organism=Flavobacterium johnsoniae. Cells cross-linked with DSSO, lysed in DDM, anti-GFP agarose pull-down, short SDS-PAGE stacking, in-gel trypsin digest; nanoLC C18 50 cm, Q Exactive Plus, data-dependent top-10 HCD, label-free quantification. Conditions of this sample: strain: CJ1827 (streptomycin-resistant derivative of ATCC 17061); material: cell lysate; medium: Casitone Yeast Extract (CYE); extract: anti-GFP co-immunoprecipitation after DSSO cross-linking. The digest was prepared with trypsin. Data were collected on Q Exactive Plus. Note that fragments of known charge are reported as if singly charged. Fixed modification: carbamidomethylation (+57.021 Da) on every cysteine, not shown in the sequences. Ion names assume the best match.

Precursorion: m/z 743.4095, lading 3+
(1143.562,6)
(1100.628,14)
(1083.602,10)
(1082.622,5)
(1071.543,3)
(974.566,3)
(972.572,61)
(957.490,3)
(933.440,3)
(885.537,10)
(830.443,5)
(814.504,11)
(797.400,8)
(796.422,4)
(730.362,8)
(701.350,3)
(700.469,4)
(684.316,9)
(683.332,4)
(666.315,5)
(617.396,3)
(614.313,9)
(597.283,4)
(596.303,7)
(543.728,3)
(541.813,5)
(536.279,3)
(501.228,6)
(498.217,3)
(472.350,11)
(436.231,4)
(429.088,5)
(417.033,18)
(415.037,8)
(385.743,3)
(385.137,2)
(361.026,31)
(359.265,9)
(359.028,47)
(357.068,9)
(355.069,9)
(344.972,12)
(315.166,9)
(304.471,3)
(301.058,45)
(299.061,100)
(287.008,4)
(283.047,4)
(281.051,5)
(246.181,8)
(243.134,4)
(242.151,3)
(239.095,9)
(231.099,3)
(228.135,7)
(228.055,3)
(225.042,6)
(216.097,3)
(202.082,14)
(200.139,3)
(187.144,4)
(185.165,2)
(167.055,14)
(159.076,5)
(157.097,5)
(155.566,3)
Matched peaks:
246.181	y_2 +VK
359.265	y_3 +L
472.350	y_4 +L
814.504	y_7 +DQV
885.537	y_8 +A
972.572	y_9 +S
1100.628	y_10 +Q
157.097	b_2 +VG
501.228	b_5 +NTE
614.313	b_6 +L
701.350	b_7 +S
1082.622	y_10-H2O
1083.602	y_10-NH3
541.813	y_10-H2O^2
596.303	b_6-H2O
597.283	b_6-NH3
683.332	b_7-H2O
684.316	b_7-NH3
796.422	b_8-H2O
797.400	b_8-NH3
315.166	internal ISN
Best hit: VGNTELSISNLQSADQVLLVK, firm
Formula: C96H166N26O34; Monoisotopic mass: 2227.2060 Da; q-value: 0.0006; Protein: T9SS sorting signal type C domain-containing protein (SAMN05444388_1341, A0A1M5WDX0); Neutral mass: 2227.207 Da; Order not fixed by the main ion series: V1-G2, N3-E5, I8-L11, D15-V17, V20-K21